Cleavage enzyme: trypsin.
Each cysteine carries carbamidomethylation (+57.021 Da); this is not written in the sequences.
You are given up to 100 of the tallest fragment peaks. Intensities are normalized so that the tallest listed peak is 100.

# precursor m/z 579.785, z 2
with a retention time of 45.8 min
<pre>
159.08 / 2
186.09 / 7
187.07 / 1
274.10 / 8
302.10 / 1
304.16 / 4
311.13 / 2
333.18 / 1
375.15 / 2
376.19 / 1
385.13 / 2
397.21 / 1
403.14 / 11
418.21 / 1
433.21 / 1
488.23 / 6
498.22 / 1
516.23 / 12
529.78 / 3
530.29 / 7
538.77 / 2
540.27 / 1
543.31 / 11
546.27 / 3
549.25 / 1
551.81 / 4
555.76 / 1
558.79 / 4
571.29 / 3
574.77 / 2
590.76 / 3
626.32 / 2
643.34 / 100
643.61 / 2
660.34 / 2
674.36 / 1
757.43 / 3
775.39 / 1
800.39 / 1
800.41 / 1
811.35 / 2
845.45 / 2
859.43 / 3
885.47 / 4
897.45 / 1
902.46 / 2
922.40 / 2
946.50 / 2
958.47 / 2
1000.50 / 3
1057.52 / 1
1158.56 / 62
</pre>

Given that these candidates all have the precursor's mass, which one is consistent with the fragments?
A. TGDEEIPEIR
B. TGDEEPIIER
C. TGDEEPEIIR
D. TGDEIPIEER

The answer is D.

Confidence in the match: 99%
Matched peaks: 304.16 [y2 +ER], 433.21 [y3 +E], 643.34 [y5 +PI], 885.47 [y7 +EI], 1000.50 [y8 +D], 1057.52 [y9 +G], 159.08 [b2 +TG], 274.10 [b3 +D], 403.14 [b4 +E], 516.23 [b5 +I], 626.32 [y5-NH3], 385.13 [b4-H2O], 498.22 [b5-H2O], 488.23 [a5], 1158.56 [precursor], 302.10 [internal GDE]